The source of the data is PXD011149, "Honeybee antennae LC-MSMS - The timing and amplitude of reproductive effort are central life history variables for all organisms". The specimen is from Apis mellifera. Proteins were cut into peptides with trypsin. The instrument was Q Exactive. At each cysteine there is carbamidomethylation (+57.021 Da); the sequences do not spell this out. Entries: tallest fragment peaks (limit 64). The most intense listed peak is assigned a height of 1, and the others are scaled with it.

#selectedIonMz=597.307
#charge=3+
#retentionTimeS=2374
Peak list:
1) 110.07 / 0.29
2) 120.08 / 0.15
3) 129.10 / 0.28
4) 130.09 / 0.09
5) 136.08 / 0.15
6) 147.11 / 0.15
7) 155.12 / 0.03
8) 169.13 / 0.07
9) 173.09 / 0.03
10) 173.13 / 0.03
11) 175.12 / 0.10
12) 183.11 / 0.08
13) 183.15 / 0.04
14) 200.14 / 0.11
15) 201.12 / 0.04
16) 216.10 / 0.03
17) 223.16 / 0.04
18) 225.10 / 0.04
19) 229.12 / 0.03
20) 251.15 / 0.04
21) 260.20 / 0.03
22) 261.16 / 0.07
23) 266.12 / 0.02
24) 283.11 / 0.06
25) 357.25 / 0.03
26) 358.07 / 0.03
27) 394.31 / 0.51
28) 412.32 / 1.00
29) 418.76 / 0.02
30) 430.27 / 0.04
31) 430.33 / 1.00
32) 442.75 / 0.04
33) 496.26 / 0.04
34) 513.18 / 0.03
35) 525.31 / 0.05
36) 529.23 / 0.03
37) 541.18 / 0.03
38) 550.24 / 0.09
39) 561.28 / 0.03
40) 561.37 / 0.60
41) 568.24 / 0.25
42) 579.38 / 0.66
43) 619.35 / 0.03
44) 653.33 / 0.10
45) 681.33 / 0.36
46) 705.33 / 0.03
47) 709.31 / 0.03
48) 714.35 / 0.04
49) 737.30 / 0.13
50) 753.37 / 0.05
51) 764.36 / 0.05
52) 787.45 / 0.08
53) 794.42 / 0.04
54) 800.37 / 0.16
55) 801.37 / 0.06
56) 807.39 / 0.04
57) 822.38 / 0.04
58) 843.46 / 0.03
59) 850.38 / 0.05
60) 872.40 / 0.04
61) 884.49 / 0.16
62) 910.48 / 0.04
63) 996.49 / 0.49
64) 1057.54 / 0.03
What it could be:
#1 HSQSQLLPVCDAGHIK (prob. 0.99)
Formula: C76H124N24O24S
Calculated mass: 1788.8941 Da
Matched intensity: 27%
Backbone bonds with an ion: 8 of 15
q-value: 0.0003
From protein: Collagen alpha-1(IV) chain (LOC408552, A0A7M7R5C5)
Species: Apis mellifera
Measured neutral mass: 1788.899 Da
Matched peaks:
ion	m/z
y_1	147.11
y_2	260.20
y_5	525.31
y_7	800.37
y_9	996.49
b_2	225.10
b_5	568.24
b_6	681.33
b_7	794.42
y_1-H2O	129.10
y_1-NH3	130.09
b_5-H2O	550.24
internal AGH	266.12
H immonium	110.07